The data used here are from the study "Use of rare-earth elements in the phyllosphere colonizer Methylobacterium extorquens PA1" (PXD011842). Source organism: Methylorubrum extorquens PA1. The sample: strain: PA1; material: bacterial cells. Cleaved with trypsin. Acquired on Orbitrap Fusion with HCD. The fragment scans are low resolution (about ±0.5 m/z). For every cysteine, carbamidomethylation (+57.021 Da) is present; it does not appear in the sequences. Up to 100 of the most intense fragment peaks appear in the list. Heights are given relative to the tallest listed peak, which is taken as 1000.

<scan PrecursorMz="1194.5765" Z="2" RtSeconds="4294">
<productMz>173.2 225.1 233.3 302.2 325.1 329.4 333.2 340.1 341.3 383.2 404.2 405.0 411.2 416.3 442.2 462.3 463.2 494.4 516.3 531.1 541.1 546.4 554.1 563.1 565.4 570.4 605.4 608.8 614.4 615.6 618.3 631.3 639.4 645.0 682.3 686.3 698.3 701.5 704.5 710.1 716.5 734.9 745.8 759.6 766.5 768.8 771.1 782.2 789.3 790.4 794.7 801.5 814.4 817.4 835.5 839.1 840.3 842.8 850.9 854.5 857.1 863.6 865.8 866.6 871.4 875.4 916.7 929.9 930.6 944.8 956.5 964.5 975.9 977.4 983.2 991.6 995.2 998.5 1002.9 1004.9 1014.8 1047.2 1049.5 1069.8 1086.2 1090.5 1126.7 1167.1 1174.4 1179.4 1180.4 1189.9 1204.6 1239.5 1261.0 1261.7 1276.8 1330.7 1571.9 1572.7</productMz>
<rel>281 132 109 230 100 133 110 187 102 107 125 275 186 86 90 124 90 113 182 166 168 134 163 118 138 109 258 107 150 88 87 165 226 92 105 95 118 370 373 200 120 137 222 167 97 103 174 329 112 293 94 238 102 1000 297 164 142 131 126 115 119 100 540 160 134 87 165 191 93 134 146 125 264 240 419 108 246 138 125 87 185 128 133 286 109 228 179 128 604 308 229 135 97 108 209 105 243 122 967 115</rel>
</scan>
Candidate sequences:
1. SHDSNYLPGPDDIYISPTQIR, near certain
Theoretical neutral mass: 2387.1394 Da; Precursor mass error: -0.4 ppm; Bonds covered: 10 of 20; Precursor neutral mass: 2387.138 Da
Identified fragments: y3 (416.3) | y5 (614.4) | y6 (701.5) | y7 (814.4) | y9 (1090.5) | y14 (1571.9) | b2 (225.1) | b3 (340.1) | b5 (541.1) | b6 (704.5) | b7 (817.4) | b6-H2O (686.3) | a7 (789.3) | y14 13C (1572.7)